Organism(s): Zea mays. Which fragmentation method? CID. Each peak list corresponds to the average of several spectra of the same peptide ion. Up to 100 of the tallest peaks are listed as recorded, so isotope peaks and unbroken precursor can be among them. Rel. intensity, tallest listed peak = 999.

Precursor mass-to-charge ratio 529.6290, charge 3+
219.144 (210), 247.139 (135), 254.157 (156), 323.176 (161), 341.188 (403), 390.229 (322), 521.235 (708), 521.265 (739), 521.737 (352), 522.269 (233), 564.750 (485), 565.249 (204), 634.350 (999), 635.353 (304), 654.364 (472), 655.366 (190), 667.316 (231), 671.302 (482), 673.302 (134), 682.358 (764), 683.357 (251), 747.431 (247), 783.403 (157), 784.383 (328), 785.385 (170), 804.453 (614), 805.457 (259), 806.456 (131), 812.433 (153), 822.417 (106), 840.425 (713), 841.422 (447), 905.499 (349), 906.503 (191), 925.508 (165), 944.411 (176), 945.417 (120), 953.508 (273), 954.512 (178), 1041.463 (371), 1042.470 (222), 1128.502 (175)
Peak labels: 390.229 is y(4) | 521.265 is y(5) | 634.350 is y(6) | 747.431 is y(7) | 804.453 is y(8) | 905.499 is y(9) | 254.157 is b(2) | 341.188 is b(3) | 682.358 is b(6) | 783.403 is b(7) | 840.425 is b(8) | 953.508 is b(9) | 323.176 is b(3)-H2O | 822.417 is b(8)-H2O | 654.364 is a(6) | 812.433 is a(8) | 925.508 is a(9) | 522.269 is y(5) isotope | 635.353 is y(6) isotope | 655.366 is a(6) isotope | 683.357 is b(6) isotope | 805.457 is y(8) isotope | 806.456 is y(8) 2nd isotope | 841.422 is b(8) isotope | 906.503 is y(9) isotope | 954.512 is b(9) isotope
Best candidate: RPSPPFTGLIMAATK - confident, 99%
PTMs: none
Chemical formula: C72H119N19O19S
Theoretical neutral mass: 1585.8650 Da
Residues the ladder does not order: R1-P2, P4-F6, A12-K15